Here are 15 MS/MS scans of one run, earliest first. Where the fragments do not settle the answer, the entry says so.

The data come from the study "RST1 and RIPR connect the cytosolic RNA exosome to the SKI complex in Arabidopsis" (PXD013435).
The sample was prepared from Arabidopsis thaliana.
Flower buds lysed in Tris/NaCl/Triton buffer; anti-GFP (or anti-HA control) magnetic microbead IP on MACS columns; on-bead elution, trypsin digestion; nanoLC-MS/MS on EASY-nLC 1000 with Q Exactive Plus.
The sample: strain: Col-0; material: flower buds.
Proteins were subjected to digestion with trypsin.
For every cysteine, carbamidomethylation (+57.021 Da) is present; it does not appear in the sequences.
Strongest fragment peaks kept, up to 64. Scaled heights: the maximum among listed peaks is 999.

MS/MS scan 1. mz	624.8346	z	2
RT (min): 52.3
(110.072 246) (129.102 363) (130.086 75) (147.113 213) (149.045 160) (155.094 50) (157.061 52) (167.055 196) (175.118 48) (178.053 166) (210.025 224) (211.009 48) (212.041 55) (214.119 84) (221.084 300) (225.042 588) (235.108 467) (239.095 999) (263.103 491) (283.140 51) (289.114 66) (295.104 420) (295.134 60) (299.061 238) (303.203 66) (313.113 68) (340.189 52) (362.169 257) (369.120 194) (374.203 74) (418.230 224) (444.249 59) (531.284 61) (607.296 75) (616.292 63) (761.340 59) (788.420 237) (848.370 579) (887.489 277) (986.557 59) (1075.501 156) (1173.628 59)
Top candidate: DFVVNQKN(deam)GVK (98%)
Elemental formula: C55H89N15O18
Ions assigned:
- 147.11: y(1)+
- 303.20: y(3)+
- 418.23: y(4)+
- 788.42: y(7)+
- 887.49: y(8)+
- 444.25: y(8)++
- 986.56: y(9)+
- 263.10: b(2)+
- 362.17: b(3)+
- 129.10: y(1)-H2O+
- 130.09: y(1)-NH3+
- 235.11: a(2)+

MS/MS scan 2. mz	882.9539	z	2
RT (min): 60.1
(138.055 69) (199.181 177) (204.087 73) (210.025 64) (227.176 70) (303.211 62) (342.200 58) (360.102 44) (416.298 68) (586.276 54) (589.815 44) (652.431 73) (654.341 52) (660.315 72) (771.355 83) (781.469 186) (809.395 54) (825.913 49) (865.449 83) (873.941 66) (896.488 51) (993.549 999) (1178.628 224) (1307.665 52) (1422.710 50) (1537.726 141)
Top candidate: LLDDEGQPDEHVIRK as its M+1 isotope (99%)
Elemental formula: C75H122N22O27
Ions assigned:
- 303.21: y(2)+
- 416.30: y(3)+
- 652.43: y(5)+
- 781.47: y(6)+
- 896.49: y(7)+
- 993.55: y(8)+
- 1178.63: y(10)+
- 589.82: y(10)++
- 1307.67: y(11)+
- 654.34: y(11)++
- 1422.71: y(12)+
- 1537.73: y(13)+
- 825.91: y(14)++
- 227.18: b(2)+
- 342.20: b(3)+
- 586.28: b(5)+
- 771.36: b(7)+
- 809.40: b(14)++
- 199.18: a(2)+
- 873.94: prec-NH3++
- 360.10: int. DDE

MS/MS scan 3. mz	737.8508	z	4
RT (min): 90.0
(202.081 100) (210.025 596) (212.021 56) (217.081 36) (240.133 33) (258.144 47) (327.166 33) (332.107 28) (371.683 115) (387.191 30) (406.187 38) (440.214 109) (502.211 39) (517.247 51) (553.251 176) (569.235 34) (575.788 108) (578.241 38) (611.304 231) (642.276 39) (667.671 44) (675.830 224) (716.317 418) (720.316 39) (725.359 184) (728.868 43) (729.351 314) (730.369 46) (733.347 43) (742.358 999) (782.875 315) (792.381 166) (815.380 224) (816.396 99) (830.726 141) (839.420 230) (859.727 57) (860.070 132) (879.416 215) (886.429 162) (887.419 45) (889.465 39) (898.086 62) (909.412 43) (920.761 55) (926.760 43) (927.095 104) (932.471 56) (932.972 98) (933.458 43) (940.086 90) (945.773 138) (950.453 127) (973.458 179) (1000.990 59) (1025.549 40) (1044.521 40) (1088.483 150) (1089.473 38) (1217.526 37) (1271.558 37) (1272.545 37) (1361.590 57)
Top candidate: LGSNSN(deam)GETSHSVIDVEASLAHPQGGGGNR (80%); else LGSN(deam)SNGETSHSVIDVEASLAHPQGGGGNR (15%)
Localization is not certain.
Ions assigned for the leading candidate:
- 517.25: y(6)+
- 742.36: y(8)+
- 371.68: y(8)++
- 879.42: y(9)+
- 440.21: y(9)++
- 950.45: y(10)+
- 575.79: y(12)++
- 611.30: y(13)++
- 675.83: y(14)++
- 725.36: y(15)++
- 782.88: y(16)++
- 839.42: y(17)++
- 932.47: y(19)++
- 1000.99: y(20)++
- 667.67: y(20)+++
- 1044.52: y(21)++
- 730.37: y(22)+++
- 792.38: y(24)+++
- 830.73: y(25)+++
- 859.73: y(26)+++
- 926.76: y(28)+++
- 945.77: y(29)+++
- 258.14: b(3)+
- 1271.56: b(13)+
- 887.42: b(28)+++
- 240.13: b(3)-H2O+
- 733.35: prec-H2O++++
- 202.08: int. SN
- 927.10: y(28)+++ iso1
- 932.97: y(19)++ iso1

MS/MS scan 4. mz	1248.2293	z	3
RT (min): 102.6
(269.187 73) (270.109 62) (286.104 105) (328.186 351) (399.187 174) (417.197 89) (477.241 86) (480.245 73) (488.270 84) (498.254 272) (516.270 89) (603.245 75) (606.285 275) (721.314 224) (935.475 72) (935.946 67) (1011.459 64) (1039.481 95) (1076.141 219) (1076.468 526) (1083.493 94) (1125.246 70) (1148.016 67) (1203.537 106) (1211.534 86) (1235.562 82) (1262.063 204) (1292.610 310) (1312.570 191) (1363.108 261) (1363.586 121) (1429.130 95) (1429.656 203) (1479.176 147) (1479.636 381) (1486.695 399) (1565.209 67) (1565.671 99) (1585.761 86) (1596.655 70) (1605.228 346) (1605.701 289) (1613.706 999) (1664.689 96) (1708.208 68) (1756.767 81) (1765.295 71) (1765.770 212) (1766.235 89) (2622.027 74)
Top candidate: LVDSTPGDTMTTTQQGSCFEVGHGSTNLVDETSNR as its M+1 isotope (99%)
Elemental formula: C151H241N45O62S2
Ions assigned:
- 477.24: y(4)+
- 606.29: y(5)+
- 721.31: y(6)+
- 1235.56: y(11)+
- 1292.61: y(12)+
- 1429.66: y(13)+
- 1486.70: y(14)+
- 1585.76: y(15)+
- 1011.46: y(18)++
- 1083.49: y(20)++
- 1211.53: y(22)++
- 1262.06: y(23)++
- 1312.57: y(24)++
- 1363.11: y(25)++
- 1479.18: y(27)++
- 1613.71: y(30)++
- 328.19: b(3)+
- 516.27: b(5)+
- 1756.77: y(33)-NH3++
- 498.25: b(5)-H2O+
- 488.27: a(5)+
- 270.11: int. PGD
- 603.25: int. PGDTMT

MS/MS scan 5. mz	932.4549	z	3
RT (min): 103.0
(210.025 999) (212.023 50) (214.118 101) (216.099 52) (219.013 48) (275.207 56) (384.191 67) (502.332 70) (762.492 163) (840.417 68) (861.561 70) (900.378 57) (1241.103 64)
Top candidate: VNTSSELDQDSEDGENNVVFIVQKK as its M+1 isotope (55%)
Ions assigned:
- 275.21: y(2)+
- 502.33: y(4)+
- 762.49: y(6)+
- 861.56: y(7)+
- 214.12: b(2)+
- 384.19: b(4)-H2O+

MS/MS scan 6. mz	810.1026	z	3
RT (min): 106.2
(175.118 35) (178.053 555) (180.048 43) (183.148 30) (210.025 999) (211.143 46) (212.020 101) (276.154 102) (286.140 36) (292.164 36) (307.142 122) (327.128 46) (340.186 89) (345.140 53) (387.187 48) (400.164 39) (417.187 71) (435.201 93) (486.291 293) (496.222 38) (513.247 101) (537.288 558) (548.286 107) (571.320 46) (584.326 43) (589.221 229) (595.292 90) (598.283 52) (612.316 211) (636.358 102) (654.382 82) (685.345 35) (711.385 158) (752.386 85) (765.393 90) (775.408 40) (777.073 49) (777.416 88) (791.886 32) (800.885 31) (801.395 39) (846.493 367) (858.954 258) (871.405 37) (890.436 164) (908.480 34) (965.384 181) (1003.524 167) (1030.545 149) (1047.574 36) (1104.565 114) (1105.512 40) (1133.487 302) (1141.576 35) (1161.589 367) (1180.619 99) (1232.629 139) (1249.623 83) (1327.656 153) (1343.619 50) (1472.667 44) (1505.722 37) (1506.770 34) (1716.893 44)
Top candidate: VPGMNLVPIEKSDSNPLVPQHR as its M+1 isotope (90%)
Elemental formula: C106H175N31O32S
Protein's organism: Arabidopsis thaliana
Ions assigned:
- 175.12: y(1)+
- 537.29: y(4)+
- 636.36: y(5)+
- 846.49: y(7)+
- 1047.57: y(9)+
- 1249.62: y(11)+
- 1506.77: y(13)+
- 1716.89: y(15)+
- 858.95: y(15)++
- 908.48: y(16)++
- 612.32: b(6)+
- 711.39: b(7)+
- 1030.55: y(9)-NH3+
- 595.29: b(6)-NH3+
- 340.19: int. PIE
- 400.16: int. PGMN
- 513.25: int. PGMNL

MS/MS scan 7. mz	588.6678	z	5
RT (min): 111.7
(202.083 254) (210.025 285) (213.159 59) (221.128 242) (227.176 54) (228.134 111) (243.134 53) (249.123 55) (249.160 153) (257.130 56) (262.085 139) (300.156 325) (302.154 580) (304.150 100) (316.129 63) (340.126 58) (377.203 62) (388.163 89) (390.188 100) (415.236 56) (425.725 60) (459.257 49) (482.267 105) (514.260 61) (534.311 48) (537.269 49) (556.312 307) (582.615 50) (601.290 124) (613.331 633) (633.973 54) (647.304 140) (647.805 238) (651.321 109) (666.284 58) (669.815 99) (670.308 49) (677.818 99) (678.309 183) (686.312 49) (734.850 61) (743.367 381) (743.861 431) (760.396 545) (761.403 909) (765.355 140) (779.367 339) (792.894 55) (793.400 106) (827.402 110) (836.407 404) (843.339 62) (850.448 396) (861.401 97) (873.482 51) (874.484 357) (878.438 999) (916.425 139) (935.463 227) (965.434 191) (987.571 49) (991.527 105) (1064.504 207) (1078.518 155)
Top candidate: SNWEAGNTFTCSVFHEGLHNHHTEK (75%)
Ions assigned:
- 377.20: y(3)+
- 514.26: y(4)+
- 651.32: y(5)+
- 765.36: y(6)+
- 601.29: y(10)++
- 669.82: y(11)++
- 743.37: y(12)++
- 792.89: y(13)++
- 836.41: y(14)++
- 916.43: y(15)++
- 202.08: b(2)+
- 388.16: b(3)+
- 249.12: y(4)-NH3++
- 734.85: y(12)-NH3++
- 827.40: y(14)-H2O++
- 843.34: b(8)-NH3+

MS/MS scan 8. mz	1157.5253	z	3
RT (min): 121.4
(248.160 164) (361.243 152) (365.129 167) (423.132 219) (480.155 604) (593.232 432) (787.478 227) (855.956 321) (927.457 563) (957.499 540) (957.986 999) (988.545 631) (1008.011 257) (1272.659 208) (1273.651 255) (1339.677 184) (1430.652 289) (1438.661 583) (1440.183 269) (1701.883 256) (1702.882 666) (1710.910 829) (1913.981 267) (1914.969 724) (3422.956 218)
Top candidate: GCFDISEDEDNATTPDWKDANVNSGQQLLTK as its M+2 isotope (90%)
Elemental formula: C145H222N40O57S
Ions assigned:
- 248.16: y(2)+
- 361.24: y(3)+
- 787.48: y(7)+
- 988.55: y(9)+
- 1701.88: y(15)+
- 1913.98: y(17)+
- 957.50: y(17)++
- 1008.01: y(18)++
- 1438.66: y(26)++
- 365.13: b(3)+
- 480.16: b(4)+
- 593.23: b(5)+
- 423.13: int. CFD
- 1702.88: y(15)+ iso1
- 1914.97: y(17)+ iso1

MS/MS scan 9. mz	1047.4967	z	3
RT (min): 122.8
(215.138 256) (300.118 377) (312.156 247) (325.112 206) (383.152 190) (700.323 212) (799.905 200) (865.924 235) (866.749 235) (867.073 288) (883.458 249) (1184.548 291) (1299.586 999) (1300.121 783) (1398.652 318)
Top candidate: EISPDPKSPSWTTDSLVDWDSKSVDGYK as its M+1 isotope (60%)
Ions assigned:
- 883.46: y(8)+
- 1184.55: y(10)+
- 1299.59: y(11)+
- 1398.65: y(12)+
- 312.16: b(3)-H2O+
- 215.14: a(2)+
- 300.12: int. SPD

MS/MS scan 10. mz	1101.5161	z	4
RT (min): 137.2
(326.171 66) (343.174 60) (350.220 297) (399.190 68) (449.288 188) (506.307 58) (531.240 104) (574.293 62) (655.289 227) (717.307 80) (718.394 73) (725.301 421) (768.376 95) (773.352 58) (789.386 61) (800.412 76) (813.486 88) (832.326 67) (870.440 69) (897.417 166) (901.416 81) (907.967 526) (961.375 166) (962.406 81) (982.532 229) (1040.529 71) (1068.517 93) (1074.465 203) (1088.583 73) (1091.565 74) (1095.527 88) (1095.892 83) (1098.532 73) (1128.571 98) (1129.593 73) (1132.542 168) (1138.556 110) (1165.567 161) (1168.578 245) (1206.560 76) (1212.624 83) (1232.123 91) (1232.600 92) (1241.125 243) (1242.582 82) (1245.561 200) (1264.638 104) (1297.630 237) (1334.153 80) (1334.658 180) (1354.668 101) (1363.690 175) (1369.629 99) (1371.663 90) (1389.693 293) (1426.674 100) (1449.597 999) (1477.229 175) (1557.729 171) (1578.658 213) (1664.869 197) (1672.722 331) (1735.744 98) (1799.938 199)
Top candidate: VLHVGPDTCSVVSSLLKEEETEAWGVEPYDIEDADSHCK as its M+2 isotope (90%)
Elemental formula: C189H290N48O69S2
Protein's organism: Arabidopsis thaliana
Ions assigned:
- 531.24: y(4)+
- 717.31: y(6)+
- 832.33: y(7)+
- 961.38: y(8)+
- 1074.47: y(9)+
- 1449.60: y(12)+
- 725.30: y(12)++
- 1578.66: y(13)+
- 350.22: b(3)+
- 449.29: b(4)+
- 506.31: b(5)+
- 718.39: b(7)+
- 1165.57: b(11)+
- 1264.64: b(12)+
- 1664.87: b(16)+
- 1241.13: b(23)++
- 1334.15: b(24)++
- 574.29: b(11)-H2O++
- 1132.54: b(21)-NH3++
- 1232.12: b(23)-H2O++
- 1232.60: b(23)-NH3++
- 326.17: int. VEP
- 1334.66: b(24)++ iso1

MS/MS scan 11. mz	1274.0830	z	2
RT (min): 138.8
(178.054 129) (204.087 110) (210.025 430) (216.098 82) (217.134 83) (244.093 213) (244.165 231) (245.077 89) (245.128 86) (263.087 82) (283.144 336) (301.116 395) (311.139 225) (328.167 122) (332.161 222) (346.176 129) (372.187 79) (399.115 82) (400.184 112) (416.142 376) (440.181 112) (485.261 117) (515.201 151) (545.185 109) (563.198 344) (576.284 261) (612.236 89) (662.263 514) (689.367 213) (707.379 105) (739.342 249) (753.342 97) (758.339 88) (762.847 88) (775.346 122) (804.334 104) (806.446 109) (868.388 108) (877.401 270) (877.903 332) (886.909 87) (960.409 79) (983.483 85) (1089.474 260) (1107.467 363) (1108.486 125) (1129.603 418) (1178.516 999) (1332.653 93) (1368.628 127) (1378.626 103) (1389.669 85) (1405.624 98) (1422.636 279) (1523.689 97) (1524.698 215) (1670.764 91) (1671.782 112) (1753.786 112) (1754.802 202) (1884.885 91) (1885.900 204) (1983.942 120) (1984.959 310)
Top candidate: FYEGDGYKFAPFTFTLVGNEDE as its M+1 isotope (99%)
Elemental formula: C120H160N24O38
Ions assigned:
- 263.09: y(2)+
- 563.20: y(5)+
- 662.26: y(6)+
- 775.35: y(7)+
- 1368.63: y(12)+
- 311.14: b(2)+
- 440.18: b(3)+
- 612.24: b(5)+
- 960.41: b(8)+
- 1107.47: b(9)+
- 1178.52: b(10)+
- 1422.64: b(12)+
- 1523.69: b(13)+
- 1670.76: b(14)+
- 1884.89: b(16)+
- 1983.94: b(17)+
- 245.08: y(2)-H2O+
- 545.19: y(5)-H2O+
- 1089.47: b(9)-H2O+
- 1405.62: b(12)-NH3+
- 753.34: b(13)-H2O++
- 1753.79: b(15)-H2O+
- 877.40: b(15)-H2O++
- 877.90: b(15)-NH3++
- 983.48: b(17)-H2O++
- 283.14: a(2)+
- 216.10: int. NE-CO
- 217.13: int. PF-CO
- 244.09: int. NE
- 245.13: int. PF
- 301.12: int. GNE
- 328.17: int. PFT-H2O
- 346.18: int. PFT
- 400.18: int. VGNE
- 416.14: int. GNED
- 707.38: int. PFTFTL
- 1524.70: b(13)+ iso1
- 1671.78: b(14)+ iso1
- 1754.80: b(15)-H2O+ iso1
- 1885.90: b(16)+ iso1
- 1984.96: b(17)+ iso1

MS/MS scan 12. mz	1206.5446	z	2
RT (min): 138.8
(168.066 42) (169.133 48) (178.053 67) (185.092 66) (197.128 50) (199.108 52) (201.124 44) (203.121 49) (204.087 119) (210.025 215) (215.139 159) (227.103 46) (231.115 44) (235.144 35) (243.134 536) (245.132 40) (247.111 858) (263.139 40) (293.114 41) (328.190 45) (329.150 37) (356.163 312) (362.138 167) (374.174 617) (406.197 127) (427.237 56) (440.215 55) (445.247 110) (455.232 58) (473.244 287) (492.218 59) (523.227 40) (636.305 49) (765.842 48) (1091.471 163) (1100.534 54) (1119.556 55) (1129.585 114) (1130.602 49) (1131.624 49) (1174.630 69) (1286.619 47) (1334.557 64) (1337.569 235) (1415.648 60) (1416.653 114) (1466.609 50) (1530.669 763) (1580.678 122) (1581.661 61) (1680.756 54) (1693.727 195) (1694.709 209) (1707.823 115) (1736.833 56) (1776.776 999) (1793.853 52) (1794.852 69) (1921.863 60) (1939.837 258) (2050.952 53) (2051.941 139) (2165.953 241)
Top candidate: ELMVYPVNEPMREFWEDPM (99%)
Elemental formula: C109H158N24O32S3
Termini: one end was not made by the enzyme
Ions assigned:
- 247.11: y(2)+
- 362.14: y(3)+
- 1337.57: y(10)+
- 1466.61: y(11)+
- 1776.78: y(14)+
- 1939.84: y(15)+
- 243.13: b(2)+
- 374.17: b(3)+
- 473.24: b(4)+
- 636.31: b(5)+
- 2050.95: b(16)+
- 2165.95: b(17)+
- 1091.47: y(8)-H2O+
- 356.16: b(3)-H2O+
- 455.23: b(4)-H2O+
- 215.14: a(2)+
- 445.25: a(4)+
- 169.13: int. PV-CO
- 197.13: int. PV
- 199.11: int. EP-CO
- 203.12: int. MV-CO
- 227.10: int. EP
- 231.12: int. MV
- 235.14: int. VY-CO
- 245.13: int. LM
- 263.14: int. VY
- 440.22: int. PVNE

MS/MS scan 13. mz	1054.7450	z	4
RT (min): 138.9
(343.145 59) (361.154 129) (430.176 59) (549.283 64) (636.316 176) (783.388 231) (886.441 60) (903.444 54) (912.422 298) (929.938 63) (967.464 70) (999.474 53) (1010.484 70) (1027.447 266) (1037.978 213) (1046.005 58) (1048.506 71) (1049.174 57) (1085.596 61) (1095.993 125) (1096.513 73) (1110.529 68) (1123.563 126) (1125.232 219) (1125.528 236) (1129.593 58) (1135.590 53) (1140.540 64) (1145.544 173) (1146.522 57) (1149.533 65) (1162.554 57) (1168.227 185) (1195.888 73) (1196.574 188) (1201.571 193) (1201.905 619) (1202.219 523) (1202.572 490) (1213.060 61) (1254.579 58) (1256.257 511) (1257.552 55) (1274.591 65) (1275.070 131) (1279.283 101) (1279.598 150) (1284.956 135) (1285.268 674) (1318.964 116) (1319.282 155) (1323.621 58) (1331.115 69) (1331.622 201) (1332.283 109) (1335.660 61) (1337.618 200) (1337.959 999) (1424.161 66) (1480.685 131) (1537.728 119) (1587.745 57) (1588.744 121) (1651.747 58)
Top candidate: AMGTSYTETELNRVLEEVDTDRDGYINLDEFSTLCR as its M+3 isotope (60%); else AMGTSYTETELN(deam)RVLEEVDTDRDGYINLDEFSTLCR as its M+2 isotope (30%)
A deamidated peptide is hard to tell from a heavier isotope of the unmodified one.
Protein's organism: Arabidopsis thaliana
Ions assigned for the leading candidate:
- 549.28: y(4)+
- 636.32: y(5)+
- 783.39: y(6)+
- 912.42: y(7)+
- 1027.45: y(8)+
- 1140.54: y(9)+
- 1254.58: y(10)+
- 1587.75: y(13)+
- 929.94: y(15)++
- 1037.98: y(17)++
- 1010.48: y(25)+++
- 1201.57: y(30)+++
- 1284.96: y(32)+++
- 1337.62: y(34)+++
- 361.15: b(4)+
- 343.15: b(4)-H2O+
- 430.18: b(5)-H2O+
- 1201.91: y(30)+++ iso1
- 1337.96: y(34)+++ iso1
- 1588.74: y(13)+ iso1

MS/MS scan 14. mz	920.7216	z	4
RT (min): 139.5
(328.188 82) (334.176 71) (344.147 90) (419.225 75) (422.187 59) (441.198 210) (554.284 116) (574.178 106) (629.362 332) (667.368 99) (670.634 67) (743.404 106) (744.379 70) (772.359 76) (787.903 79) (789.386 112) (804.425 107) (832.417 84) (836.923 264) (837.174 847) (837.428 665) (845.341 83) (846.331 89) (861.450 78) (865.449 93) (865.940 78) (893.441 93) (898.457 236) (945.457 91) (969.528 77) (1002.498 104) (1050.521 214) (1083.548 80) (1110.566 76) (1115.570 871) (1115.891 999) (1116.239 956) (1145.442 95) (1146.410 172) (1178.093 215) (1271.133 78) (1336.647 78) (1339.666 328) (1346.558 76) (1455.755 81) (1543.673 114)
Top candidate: GYIPVEDILHGEEVDRWVDILDNEKNPIAGGSK as its M+2 isotope (90%)
Elemental formula: C163H253N43O54
Ions assigned:
- 419.23: y(5)+
- 629.36: y(7)+
- 743.40: y(8)+
- 1178.09: y(21)++
- 1271.13: y(23)++
- 1115.57: y(30)+++
- 836.92: y(30)++++
- 334.18: b(3)+
- 1339.67: b(23)++
- 893.44: b(23)+++
- 328.19: int. VDI
- 344.15: int. VED
- 441.20: int. PVED
- 554.28: int. PVEDI
- 667.37: int. PVEDIL
- 837.17: y(30)++++ iso1
- 837.43: y(30)++++ iso2

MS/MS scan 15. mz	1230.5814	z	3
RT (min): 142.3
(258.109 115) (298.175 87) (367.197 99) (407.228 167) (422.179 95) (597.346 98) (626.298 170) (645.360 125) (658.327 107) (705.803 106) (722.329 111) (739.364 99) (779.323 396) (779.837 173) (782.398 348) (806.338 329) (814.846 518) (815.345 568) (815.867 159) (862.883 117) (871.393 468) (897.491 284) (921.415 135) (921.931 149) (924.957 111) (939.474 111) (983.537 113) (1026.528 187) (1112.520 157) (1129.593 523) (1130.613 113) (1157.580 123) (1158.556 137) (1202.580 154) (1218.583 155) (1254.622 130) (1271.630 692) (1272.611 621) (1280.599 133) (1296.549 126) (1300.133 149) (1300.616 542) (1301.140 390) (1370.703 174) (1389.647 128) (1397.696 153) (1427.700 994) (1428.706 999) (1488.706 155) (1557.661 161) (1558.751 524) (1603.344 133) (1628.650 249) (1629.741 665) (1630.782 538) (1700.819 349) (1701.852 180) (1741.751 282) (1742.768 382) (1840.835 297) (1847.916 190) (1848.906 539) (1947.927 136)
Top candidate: SDNLLEHQEDDNFAIVFAAMGVNMETAQFFKR as its M+2 isotope (95%); else SDNLLEHQEDDNFAIVFAAMGVN(deam)METAQFFKR as its M+1 isotope (5%)
A deamidated peptide is hard to tell from a heavier isotope of the unmodified one.
Elemental formula: C162H243N43O52S2
Ions assigned for the leading candidate:
- 597.35: y(4)+
- 897.49: y(7)+
- 1026.53: y(8)+
- 1157.58: y(9)+
- 1271.63: y(10)+
- 1370.70: y(11)+
- 1427.70: y(12)+
- 1558.75: y(13)+
- 1700.82: y(15)+
- 1847.92: y(16)+
- 1629.74: y(28)++
- 1296.55: b(11)+
- 705.80: b(12)++
- 1557.66: b(13)+
- 779.32: b(13)++
- 1628.65: b(14)+
- 814.85: b(14)++
- 1741.75: b(15)+
- 871.39: b(15)++
- 1840.84: b(16)+
- 806.34: b(14)-NH3++
- 862.88: b(15)-NH3++
- 258.11: int. QE
- 815.35: b(14)++ iso1
- 1428.71: y(12)+ iso1
- 1742.77: b(15)+ iso1
- 1848.91: y(16)+ iso1